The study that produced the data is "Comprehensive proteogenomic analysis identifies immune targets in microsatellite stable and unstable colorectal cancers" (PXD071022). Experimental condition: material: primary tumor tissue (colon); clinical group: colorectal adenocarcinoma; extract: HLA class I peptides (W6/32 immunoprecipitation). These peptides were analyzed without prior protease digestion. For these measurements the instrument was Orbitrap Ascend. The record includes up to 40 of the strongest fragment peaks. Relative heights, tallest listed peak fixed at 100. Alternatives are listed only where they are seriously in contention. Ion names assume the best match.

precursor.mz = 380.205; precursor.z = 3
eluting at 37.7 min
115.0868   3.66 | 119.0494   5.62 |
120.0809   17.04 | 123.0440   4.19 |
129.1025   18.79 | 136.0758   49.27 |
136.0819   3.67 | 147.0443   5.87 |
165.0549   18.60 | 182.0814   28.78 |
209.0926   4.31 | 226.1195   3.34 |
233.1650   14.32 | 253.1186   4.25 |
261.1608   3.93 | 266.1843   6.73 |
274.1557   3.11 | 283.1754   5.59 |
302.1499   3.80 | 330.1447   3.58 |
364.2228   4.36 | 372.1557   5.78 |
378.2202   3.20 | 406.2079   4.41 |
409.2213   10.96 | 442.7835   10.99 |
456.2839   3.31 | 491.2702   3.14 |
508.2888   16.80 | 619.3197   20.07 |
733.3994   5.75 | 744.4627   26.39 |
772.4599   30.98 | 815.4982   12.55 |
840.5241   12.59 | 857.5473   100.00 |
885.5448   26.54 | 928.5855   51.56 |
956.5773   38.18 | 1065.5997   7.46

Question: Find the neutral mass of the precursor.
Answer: From (m/z − 1.00728) × 3 we get 1137.593 Da.

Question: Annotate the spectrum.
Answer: 182.0814: y(1)+ +Y, 253.1186: y(2)+ +A, 409.2213: y(3)+ +R, 508.2888: y(4)+ +V, 733.3994: y(6)+ +PQ, 406.2079: b(3)+ +NKY, 619.3197: y(5)-NH3+, 226.1195: b(2)-NH3+, 136.0758: Y immonium

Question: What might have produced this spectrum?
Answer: {"NKYPQVRAY": "99%"}

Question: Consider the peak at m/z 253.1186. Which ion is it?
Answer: The m/z 253.1186 peak is y(2)+, meaning the last 2 residues (AY), charge 1+.

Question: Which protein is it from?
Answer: Sorting nexin-29 (SNX29, Q8TEQ0), residues 707 to 715.

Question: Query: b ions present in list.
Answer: b3.

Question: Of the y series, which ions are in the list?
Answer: y1, y2, y3, y4 and y6.